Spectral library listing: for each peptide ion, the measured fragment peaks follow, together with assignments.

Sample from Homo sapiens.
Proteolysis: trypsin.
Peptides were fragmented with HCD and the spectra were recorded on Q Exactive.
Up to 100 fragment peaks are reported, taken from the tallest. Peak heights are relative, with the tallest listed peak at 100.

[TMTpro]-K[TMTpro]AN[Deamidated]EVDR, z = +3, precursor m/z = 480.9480
BEGIN PEAKS
101.072 / 4
102.055 / 6 = E immonium
104.071 / 3
110.072 / 57
112.051 / 3
112.087 / 12 = R-NH3 immonium
113.071 / 4
115.087 / 4
116.071 / 12
120.081 / 25
136.062 / 27
136.076 / 15
157.108 / 3 = y1-H2O
158.056 / 2
158.092 / 18 = y1-NH3
161.091 / 3
164.093 / 4
166.072 / 3
173.149 / 3
175.119 / 100 = y1
191.118 / 3
207.643 / 2
230.170 / 16
232.177 / 3
233.181 / 5
248.194 / 3
255.109 / 3
255.145 / 2
272.172 / 3
273.120 / 9 = y2-NH3
276.216 / 3
281.193 / 2
290.146 / 4 = y2
305.214 / 14 = intact tag
323.225 / 7
362.236 / 3
369.262 / 4 = b1²⁺
388.288 / 6
389.214 / 14 = y3
408.736 / 5
427.247 / 8
442.274 / 4
448.260 / 8
448.789 / 3
451.320 / 16
462.294 / 13 = b3²⁺
500.248 / 3 = y4-H2O
518.257 / 39 = y4
526.815 / 10 = b4²⁺
606.338 / 3
610.329 / 3
616.256 / 3 = y5-NH3
633.286 / 3 = y5
633.862 / 3 = b6²⁺
634.848 / 5
640.353 / 3
640.851 / 12
642.357 / 9
642.859 / 14
643.360 / 25
684.311 / 4
693.351 / 2
704.320 / 6 = y6
735.381 / 3
736.374 / 3
738.383 / 3
739.389 / 4
740.391 / 5
740.450 / 2
767.460 / 3
768.461 / 4
800.432 / 2
801.436 / 4
804.451 / 3
805.452 / 4
806.458 / 5
956.485 / 3
1056.553 / 4
1063.528 / 2
1102.534 / 3
1103.532 / 4
1108.550 / 2
1109.560 / 4
1110.583 / 3
1111.573 / 6
1113.569 / 10
1118.559 / 3
1120.558 / 15
1122.560 / 5
1124.578 / 5
1126.579 / 17
1128.591 / 18
1130.597 / 37
1132.594 / 14
1149.552 / 3
1154.568 / 3
1156.588 / 3
1158.588 / 4
1159.597 / 5
1161.590 / 2
END PEAKS
Match probability: 99%

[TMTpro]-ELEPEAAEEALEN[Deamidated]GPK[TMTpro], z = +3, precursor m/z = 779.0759
BEGIN PEAKS
102.055 / 10 = E immonium
104.071 / 2
110.071 / 5
115.087 / 2 = internal AA-CO
120.081 / 2
136.075 / 1
143.081 / 5 = internal AA
155.070 / 1
155.081 / 2 = internal GP
157.133 / 4 = internal AL-CO
173.092 / 4 = internal EA-CO
175.119 / 1
179.169 / 2
185.128 / 3 = internal AL
199.107 / 7 = internal EP-CO
201.087 / 18 = internal EA
209.092 / 1 = internal EP-H2O
213.087 / 1
215.139 / 2 = internal LE-CO
227.102 / 25 = internal EP
230.170 / 4
231.097 / 2 = internal EE-CO
232.176 / 1
233.180 / 6
241.082 / 6 = internal EE-H2O
243.133 / 4 = internal LE
259.092 / 11 = internal EE
272.124 / 5 = internal EAA
274.690 / 11 = y2²⁺
280.129 / 1 = internal PEA-H2O
284.087 / 1
284.123 / 1
298.139 / 18 = internal PEA
305.214 / 8 = intact tag
312.118 / 4 = internal AEE-H2O
321.209 / 1
323.225 / 2
330.129 / 8 = internal AEE
335.134 / 1
338.133 / 2
338.695 / 1
341.182 / 1
351.165 / 2
364.219 / 1
369.176 / 5 = internal PEAA
387.220 / 3
388.287 / 6
400.216 / 2
401.166 / 3 = internal EAAE
404.283 / 2
406.262 / 2 = a1
409.172 / 1
418.298 / 2
433.280 / 1
434.257 / 13 = b1
442.738 / 3
450.290 / 1
451.319 / 18 = y1
451.743 / 20
470.224 / 1
478.256 / 2
480.210 / 2
487.261 / 23
498.219 / 6 = internal PEAAE
519.346 / 2 = a2
522.780 / 9
547.339 / 14 = b2
548.373 / 34 = y2
586.457 / 5
587.305 / 1
588.464 / 1
604.389 / 1
605.393 / 31 = y3
627.262 / 3 = internal PEAAEE
633.391 / 1
648.387 / 5 = a3
658.372 / 3 = b3-H2O
675.379 / 4
676.383 / 100 = b3
702.409 / 4 = y4-H2O
703.401 / 2
720.420 / 22 = y4
773.435 / 1 = b4
831.452 / 6 = y5-H2O
849.463 / 9 = y5
874.483 / 2 = a5
884.466 / 3 = b5-H2O
901.476 / 1
902.478 / 23 = b5
945.520 / 2 = y6-NH3
955.506 / 2 = b6-H2O
962.548 / 2 = y6
973.515 / 20 = b6
1026.541 / 2 = b7-H2O
1044.552 / 11 = b7
1173.592 / 4 = b8
1302.635 / 3 = b9
1373.673 / 2 = b10
1401.803 / 1
1402.788 / 2
END PEAKS
Match probability: 99%

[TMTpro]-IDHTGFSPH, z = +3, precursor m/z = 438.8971
BEGIN PEAKS
101.071 / 3
102.055 / 2
110.072 / 100 = H immonium
116.071 / 2
120.081 / 11 = F immonium
136.076 / 2
138.066 / 1 = y1-H2O
156.077 / 38 = y1
159.076 / 1 = internal TG
166.061 / 2
166.098 / 1
167.081 / 2 = internal SP-H2O
172.072 / 1
173.056 / 2
175.119 / 3
185.092 / 2 = internal SP
193.109 / 2
195.077 / 1
195.655 / 2
207.124 / 2
221.103 / 1 = internal HT-H2O
225.098 / 2 = internal DH-CO
230.170 / 4
232.177 / 1
233.181 / 1
235.108 / 1 = internal FS
235.119 / 18 = y2-H2O
236.066 / 1
239.113 / 1 = internal HT
253.093 / 4 = internal DH
253.129 / 20 = y2
288.202 / 1
292.129 / 1 = internal GFS
305.214 / 10 = intact tag
312.692 / 2
321.698 / 2
322.151 / 1 = y3-H2O
323.224 / 2
326.691 / 2 = b3-H2O²⁺
335.696 / 6 = b3²⁺
340.162 / 2 = y3
342.703 / 2
363.217 / 2
364.206 / 1
370.224 / 1
372.222 / 1
377.214 / 4 = b4-H2O²⁺
384.222 / 4
386.220 / 2 = b4²⁺
388.288 / 1
390.303 / 5 = a1
391.728 / 3
392.717 / 2
393.227 / 2
396.719 / 1
401.287 / 2
405.725 / 7 = b5-H2O²⁺
414.731 / 3 = b5²⁺
417.294 / 2
418.298 / 16 = b1
420.240 / 5
434.256 / 4
451.319 / 5
456.256 / 1
461.340 / 2
465.262 / 4
474.266 / 2
479.259 / 1 = b6-H2O²⁺
488.331 / 1
489.335 / 9
494.214 / 1
506.362 / 2
508.341 / 2
512.224 / 1
513.771 / 1
522.775 / 2 = b7-H2O²⁺
532.321 / 2
533.325 / 34 = b2
544.253 / 2 = y5
547.341 / 4
601.402 / 2
617.394 / 5
645.299 / 1 = y6
670.385 / 2 = b3
716.404 / 1
END PEAKS
Match probability: 99%